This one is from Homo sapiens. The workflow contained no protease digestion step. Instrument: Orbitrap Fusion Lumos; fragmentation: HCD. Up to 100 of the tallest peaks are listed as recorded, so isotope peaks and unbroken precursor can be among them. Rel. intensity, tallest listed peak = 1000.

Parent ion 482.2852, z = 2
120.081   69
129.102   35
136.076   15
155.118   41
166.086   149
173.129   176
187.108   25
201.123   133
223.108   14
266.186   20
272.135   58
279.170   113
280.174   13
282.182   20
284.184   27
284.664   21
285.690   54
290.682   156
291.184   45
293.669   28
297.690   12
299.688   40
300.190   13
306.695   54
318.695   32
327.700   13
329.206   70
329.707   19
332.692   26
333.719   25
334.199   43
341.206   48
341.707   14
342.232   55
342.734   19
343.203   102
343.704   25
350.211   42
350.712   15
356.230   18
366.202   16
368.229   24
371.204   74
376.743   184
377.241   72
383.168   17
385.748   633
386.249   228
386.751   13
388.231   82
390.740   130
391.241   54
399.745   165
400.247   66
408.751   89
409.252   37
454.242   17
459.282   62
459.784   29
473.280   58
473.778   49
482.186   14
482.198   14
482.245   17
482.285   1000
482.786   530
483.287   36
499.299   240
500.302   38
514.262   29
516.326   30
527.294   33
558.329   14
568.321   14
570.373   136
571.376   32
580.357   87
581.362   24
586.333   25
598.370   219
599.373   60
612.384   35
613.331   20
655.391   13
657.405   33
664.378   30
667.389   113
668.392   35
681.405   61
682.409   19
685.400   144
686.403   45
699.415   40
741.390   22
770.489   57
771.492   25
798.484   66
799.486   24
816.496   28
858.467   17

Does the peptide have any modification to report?
No, there is none to report.

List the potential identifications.
RDVKVSLF (0.99)

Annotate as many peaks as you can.
immonium F	120.081
y1	166.086
int. SL-28	173.129
int. VS	187.108
int. SL	201.123
b2	272.135
y2	279.170
y2+i	280.174
int. VSL-18	282.182
b5-18^2	290.682
b5-18^2+i	291.184
b5^2	299.688
int. VSL	300.190
b6-18^2	334.199
b6^2	343.203
b6^2+i	343.704
y3	366.202
b3	371.204
b7-18^2	390.740
b7-18^2+i	391.241
b7^2	399.745
b7^2+i	400.247
precursor-18^2	473.280
precursor-18^2+i	473.778
precursor^2	482.285
precursor^2+i	482.786
precursor^2+2i	483.287
b4	499.299
b4+i	500.302
a5	570.373
a5+i	571.376
b5-18	580.357
b5-18+i	581.362
b5	598.370
b5+i	599.373
a6	657.405
b6-18	667.389
b6-18+i	668.392
b6	685.400
b6+i	686.403
a7	770.489
a7+i	771.492
b7	798.484
b7+i	799.486

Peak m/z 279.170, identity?
The m/z 279.170 peak is y2, meaning the last 2 residues (LF), charge 1+.

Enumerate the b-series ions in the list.
b2, b3, b4, b5, b6 and b7.